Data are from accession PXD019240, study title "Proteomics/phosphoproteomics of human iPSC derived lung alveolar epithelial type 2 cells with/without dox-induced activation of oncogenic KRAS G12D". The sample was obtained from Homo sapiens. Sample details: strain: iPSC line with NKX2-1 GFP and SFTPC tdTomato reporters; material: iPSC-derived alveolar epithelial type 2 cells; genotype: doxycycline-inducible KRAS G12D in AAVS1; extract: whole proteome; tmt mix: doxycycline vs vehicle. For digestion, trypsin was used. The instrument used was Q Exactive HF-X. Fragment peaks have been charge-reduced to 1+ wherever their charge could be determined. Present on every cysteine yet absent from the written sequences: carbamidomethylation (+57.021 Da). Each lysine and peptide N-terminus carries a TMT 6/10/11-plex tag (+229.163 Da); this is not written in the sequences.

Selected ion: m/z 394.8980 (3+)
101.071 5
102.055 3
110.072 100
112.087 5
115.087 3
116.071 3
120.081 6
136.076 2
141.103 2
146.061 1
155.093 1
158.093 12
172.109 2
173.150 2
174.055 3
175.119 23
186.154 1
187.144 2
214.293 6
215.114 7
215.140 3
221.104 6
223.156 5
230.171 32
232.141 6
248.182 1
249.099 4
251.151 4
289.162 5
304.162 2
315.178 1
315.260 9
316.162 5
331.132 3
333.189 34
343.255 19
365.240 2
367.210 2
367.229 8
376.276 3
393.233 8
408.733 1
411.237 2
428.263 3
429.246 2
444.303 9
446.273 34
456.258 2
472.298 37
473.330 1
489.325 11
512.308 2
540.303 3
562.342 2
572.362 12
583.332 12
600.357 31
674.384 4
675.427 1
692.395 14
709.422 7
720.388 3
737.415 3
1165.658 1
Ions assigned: y1 (175.119), y2 (232.141), y3 (333.189), y4 (446.273), y5 (583.332), b1 (343.255), b2 (472.298), b3 (600.357), b4 (737.415), y1-NH3 (158.093), y2-NH3 (215.114), y3-H2O (315.178), y3-NH3 (316.162), y4-H2O (428.263), y4-NH3 (429.246), b4-NH3 (720.388), a1 (315.260), a2 (444.303), a3 (572.362), a4 (709.422), int LT-CO (187.144), int LT (215.140), int HL-CO (223.156), int HL (251.151), immonium Q (101.071), immonium E (102.055), immonium H (110.072), immonium R-NH3 (112.087), whole tag (230.171)
Putative IDs:
- LEQHLTGR (99%)
Mods: only the fixed ones
Chemical formula: C48[13C]4H88N15[15N]O15
Mass error: +0.2 ppm
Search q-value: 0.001
Protein: Elongation factor-like GTPase 1 (EFL1, Q7Z2Z2)
Location: 807-814
Neutral mass: 1181.672 Da